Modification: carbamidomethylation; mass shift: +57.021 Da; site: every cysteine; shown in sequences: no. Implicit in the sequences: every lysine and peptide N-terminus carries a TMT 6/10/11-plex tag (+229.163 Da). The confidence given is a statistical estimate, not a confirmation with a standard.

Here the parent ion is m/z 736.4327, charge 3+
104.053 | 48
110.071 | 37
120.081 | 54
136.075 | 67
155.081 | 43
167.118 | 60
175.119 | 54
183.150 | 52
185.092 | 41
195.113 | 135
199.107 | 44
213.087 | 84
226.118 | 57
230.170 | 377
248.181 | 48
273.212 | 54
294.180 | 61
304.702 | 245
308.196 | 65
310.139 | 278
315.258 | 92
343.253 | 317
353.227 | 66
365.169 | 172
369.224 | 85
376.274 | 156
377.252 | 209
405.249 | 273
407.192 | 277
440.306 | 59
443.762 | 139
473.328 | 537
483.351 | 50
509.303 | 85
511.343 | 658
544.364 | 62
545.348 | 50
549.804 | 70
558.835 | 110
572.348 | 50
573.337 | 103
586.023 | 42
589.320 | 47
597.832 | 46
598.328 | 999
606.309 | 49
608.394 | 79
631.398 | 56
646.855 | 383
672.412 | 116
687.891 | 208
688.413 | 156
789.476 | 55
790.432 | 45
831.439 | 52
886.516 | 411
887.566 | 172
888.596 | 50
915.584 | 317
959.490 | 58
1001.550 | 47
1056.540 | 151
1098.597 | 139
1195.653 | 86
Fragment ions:
376.274  y1 +K
473.328  y2 +P
544.364  y3 +A
631.398  y4 +S
688.413  y5 +G
886.516  y7 +PT
443.762  y7(2+)
1001.550  y8 +D
1098.597  y9 +P
549.804  y9(2+)
1195.653  y10 +P
598.328  y10(2+)
646.855  y11(2+) +P
343.253  b1 +I
440.306  b2 +P
511.343  b3 +A
608.394  b4 +P
915.584  b7 +PPI
589.320  y10-H2O(2+)
315.258  a1
483.351  a3
167.118  internal PP-CO
185.092  internal PD-CO
195.113  internal PP
199.107  internal PT
213.087  internal PD
308.196  internal PPI
310.139  internal PPD
405.249  internal PPPI
407.192  internal PPPD
573.337  internal PAPPPI
230.170  whole tag
Assignment: IPAPPPIPPPDPTGSAPK (near certain, 99%)
Formula: C98[13C]8H169N21[15N]2O27 | Theoretical neutral mass: 2206.2767 Da | Matched intensity: 71% | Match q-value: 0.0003 | Species: Gallus gallus | Observed mass: 2206.276 Da

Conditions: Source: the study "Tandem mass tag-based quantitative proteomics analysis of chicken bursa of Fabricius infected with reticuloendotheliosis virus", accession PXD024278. Organism of origin: Gallus gallus. Conditions of this sample: strain: specific-pathogen-free chicken; material: bursa of Fabricius; fraction: 8. Enzyme used for proteolysis: trypsin. Fragmentation: HCD; instrument: Q Exactive Plus.